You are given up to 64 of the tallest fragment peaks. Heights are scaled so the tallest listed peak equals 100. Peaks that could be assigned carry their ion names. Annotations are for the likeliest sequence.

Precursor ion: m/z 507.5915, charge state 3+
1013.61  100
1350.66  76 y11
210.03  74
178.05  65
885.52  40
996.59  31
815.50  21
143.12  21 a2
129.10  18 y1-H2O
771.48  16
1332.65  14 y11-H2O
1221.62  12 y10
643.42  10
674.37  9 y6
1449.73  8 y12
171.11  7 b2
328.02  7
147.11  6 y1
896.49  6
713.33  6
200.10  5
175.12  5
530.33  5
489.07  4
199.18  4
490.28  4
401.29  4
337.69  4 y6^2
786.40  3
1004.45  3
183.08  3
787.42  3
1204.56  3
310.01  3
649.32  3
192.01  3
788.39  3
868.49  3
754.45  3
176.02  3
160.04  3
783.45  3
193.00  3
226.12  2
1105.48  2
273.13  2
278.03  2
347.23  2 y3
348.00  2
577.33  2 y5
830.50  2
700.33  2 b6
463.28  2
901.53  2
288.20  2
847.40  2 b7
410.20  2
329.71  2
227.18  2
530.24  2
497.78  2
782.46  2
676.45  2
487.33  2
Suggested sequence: AVEERDFPTETVK (99%)
Chemical formula: C66H105N17O24
Error: +0.5 ppm
From protein: Interferon-related developmental regulator 1 (Ifrd1, P19182)
Protein positions: 343-355
Species: Mus musculus
Precursor neutral mass: 1519.753 Da

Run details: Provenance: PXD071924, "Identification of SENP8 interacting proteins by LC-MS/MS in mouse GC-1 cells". The biological source of the sample is Mus musculus. Experimental condition: strain: GC-1 spermatogonial cell line; material: cell lysate; genotype: Flag-SENP8 overexpression; extract: anti-Flag immunoprecipitation, in-gel digest. The proteins were cleaved with trypsin. Analysis was carried out on Orbitrap Fusion Lumos. Note that fragments of known charge are reported as if singly charged.